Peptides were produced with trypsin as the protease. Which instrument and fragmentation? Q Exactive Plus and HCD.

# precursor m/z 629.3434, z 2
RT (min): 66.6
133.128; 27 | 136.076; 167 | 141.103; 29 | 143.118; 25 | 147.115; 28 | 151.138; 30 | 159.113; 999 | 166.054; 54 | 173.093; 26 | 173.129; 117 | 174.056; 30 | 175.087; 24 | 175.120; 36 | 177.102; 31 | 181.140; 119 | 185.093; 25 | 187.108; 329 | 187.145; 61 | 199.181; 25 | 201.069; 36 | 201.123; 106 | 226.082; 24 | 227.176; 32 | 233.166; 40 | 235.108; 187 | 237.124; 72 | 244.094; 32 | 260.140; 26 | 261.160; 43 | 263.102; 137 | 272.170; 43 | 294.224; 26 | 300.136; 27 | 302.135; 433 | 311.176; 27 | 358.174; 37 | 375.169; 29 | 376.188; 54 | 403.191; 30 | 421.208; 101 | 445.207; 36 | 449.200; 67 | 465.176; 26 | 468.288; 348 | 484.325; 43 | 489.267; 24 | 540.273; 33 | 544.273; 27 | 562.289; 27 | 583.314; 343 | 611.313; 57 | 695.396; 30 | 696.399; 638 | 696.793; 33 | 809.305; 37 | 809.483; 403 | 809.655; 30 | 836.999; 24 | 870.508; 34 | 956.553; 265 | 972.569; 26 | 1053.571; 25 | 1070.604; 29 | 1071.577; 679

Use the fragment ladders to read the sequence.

In neutral form, the 2+ precursor at m/z 629.3434 has a mass of 1256.672 Da.

Here is the y series, read from the C-terminus and starting from water plus a proton (19.018):
y1 181.140: +162.122 = R(+6.02)
y2 294.224: +113.084 = L/I
y4 468.288: +174.064 = perhaps A + C, or S + S (order unknown)
y5 583.314: +115.026 = D
y6 696.399: +113.085 = L/I
y7 809.483: +113.084 = L/I
y8 956.553: +147.070 = F
y9 1071.577: +115.024 = D
From the last y ion to the whole peptide (MH+): 186.10 = perhaps S + V (order unknown)

In the b series, reading runs from the N-terminus and begins at a proton (1.007):
b2 187.108: +186.101 = perhaps S + V (order unknown)
b3 302.135: +115.027 = D
b4 449.200: +147.065 = F
b5 562.289: +113.089 = L/I

Result: [186.101]DFLLD[174.064]LR(+6.02), incomplete where a mass is shown. L stands for leucine or isoleucine, which have the same mass.

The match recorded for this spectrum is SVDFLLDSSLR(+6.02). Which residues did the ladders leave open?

186.101: SV, 186.100 by calculation
174.064: SS, 174.064 by calculation
The peptide's calculated mass is 1256.671 Da.

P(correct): 0.99
Assignments: 159.113 (a2), 173.129 (int(SL-CO)), 181.140 (y1), 187.108 (b2), 199.181 (int(LL-CO)), 201.123 (int(SL)), 227.176 (int(LL)), 233.166 (int(FL-CO)), 235.108 (int(DF-CO)), 261.160 (int(FL)), 263.102 (int(DF)), 294.224 (y2), 302.135 (b3), 376.188 (int(DFL)), 421.208 (a4), 449.200 (b4), 468.288 (y4), 544.273 (b5-H2O), 562.289 (b5), 583.314 (y5), 696.399 (y6), 809.483 (y7), 956.553 (y8), 1053.571 (y9-H2O), 1071.577 (y9)